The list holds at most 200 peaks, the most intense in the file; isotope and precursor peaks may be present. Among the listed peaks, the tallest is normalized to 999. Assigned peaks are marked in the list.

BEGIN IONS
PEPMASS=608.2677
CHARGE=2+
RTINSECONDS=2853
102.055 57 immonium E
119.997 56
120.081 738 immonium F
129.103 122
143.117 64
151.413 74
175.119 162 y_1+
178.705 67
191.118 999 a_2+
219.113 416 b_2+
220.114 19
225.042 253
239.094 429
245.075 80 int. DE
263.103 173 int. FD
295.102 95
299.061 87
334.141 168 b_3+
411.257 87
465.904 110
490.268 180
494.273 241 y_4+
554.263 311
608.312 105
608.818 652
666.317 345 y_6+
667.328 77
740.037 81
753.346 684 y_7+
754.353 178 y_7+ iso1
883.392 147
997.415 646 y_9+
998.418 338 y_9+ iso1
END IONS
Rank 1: AFDESGN(+0.98)GYVR
Certainty: almost certain
Molecular formula: C52H74N14O20
Intensity explained: 63%
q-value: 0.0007
Order not fixed by the main ion series: A1-F2, G6-N7, G8-V10

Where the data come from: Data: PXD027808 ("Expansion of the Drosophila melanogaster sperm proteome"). Source species: Drosophila melanogaster. Recorded for this sample: strain: w1118; material: sperm from seminal vesicles; time: 7 days old; medium: cornmeal medium. Digest: trypsin. The experiment used Q Exactive as its mass spectrometer.